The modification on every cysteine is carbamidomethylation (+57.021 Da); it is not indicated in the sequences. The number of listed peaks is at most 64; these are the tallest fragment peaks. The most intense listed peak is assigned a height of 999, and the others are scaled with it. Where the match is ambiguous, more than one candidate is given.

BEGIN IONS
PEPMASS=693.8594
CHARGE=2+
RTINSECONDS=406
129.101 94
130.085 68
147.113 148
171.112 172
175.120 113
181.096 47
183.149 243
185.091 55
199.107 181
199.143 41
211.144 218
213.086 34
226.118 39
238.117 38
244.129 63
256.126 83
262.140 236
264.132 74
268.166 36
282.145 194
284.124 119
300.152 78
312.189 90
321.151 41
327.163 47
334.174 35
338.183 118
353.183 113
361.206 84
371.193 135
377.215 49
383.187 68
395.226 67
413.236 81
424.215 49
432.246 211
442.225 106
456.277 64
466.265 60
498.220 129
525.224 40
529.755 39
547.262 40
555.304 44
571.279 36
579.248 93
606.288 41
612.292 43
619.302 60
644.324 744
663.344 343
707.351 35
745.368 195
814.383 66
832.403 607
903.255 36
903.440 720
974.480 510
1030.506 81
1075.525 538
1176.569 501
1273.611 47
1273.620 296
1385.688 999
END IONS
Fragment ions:
  147.11 y1+ +K
  262.14 y2+ +D
  361.21 y3+ +V
  432.25 y4+ +A
  547.26 y5+ +D
  644.32 y6+ +P
  745.37 y7+ +T
  832.40 y8+ +S
  903.44 y9+ +A
  974.48 y10+ +A
  1075.53 y11+ +T
  1176.57 y12+ +T
  1273.62 y13+ +P
  211.14 b2+ +LP
  312.19 b3+ +T
  413.24 b4+ +T
  555.30 b6+ +AA
  129.10 y1-H2O+
  130.09 y1-NH3+
  244.13 y2-H2O+
  814.38 y8-H2O+
  529.76 y11-NH3++
  395.23 b4-H2O+
  466.27 b5-H2O+
  183.15 a2+
  171.11 int. AV
  181.10 int. PT-H2O
  185.09 int. PD-CO
  199.11 int. PT
  213.09 int. PD
  282.15 int. PTT-H2O
  284.12 int. PDA
  300.15 int. PTT
  371.19 int. PTTA
  498.22 int. PDAVD
Call: LPTTAASTPDAVDK
Confidence: low
Other contenders: IPTTAASTPDAVDK (low)
The sequence fits with Ile and with Leu.
Neutral mass: 1385.704 Da

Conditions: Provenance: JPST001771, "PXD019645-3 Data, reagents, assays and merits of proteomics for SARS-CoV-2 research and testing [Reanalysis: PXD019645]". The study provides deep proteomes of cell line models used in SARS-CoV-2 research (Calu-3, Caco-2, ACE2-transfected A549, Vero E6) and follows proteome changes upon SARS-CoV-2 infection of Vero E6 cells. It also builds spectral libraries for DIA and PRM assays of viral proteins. The sample: material: cells. Protease for the digest: trypsin. Tandem mass spectra were obtained on Orbitrap Fusion Lumos.